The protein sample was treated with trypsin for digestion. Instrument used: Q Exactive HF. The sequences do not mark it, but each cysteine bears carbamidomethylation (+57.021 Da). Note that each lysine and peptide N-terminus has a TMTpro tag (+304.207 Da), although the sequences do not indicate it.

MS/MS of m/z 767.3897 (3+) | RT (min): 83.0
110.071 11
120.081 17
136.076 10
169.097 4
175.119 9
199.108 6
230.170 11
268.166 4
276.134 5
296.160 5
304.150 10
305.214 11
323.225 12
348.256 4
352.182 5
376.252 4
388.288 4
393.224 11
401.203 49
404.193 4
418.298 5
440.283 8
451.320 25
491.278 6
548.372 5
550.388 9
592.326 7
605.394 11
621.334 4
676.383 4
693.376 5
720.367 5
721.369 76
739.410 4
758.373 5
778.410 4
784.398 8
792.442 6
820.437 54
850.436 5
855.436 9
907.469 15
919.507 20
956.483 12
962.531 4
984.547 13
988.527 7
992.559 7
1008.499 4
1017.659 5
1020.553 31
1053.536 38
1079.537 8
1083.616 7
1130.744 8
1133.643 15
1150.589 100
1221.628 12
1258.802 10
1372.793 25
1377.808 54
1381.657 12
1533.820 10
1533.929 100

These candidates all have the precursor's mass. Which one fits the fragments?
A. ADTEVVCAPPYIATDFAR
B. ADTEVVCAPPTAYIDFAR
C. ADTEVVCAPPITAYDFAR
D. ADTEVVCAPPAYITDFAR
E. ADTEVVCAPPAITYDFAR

Option B. Ion matches (b and y): 14 for A, 16 for B, 14 for C, 14 for D and 14 for E.

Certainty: 99%
Interpreted peaks:
ion	m/z
y1	175.119
y3	393.224
y5	621.334
y6	784.398
y7	855.436
y8	956.483
y9	1053.536
y11	1221.628
y12	1381.657
b1	376.252
b2	491.278
b3	592.326
b4	721.369
b5	820.437
b6	919.507
b7	1079.537
a1	348.256
a4	693.376
a5	792.442
precursor^2	1150.589
internal AP	169.097
internal PT	199.108
internal PPT	296.160
Imm-F	120.081
Imm-Y	136.076
whole tag	305.214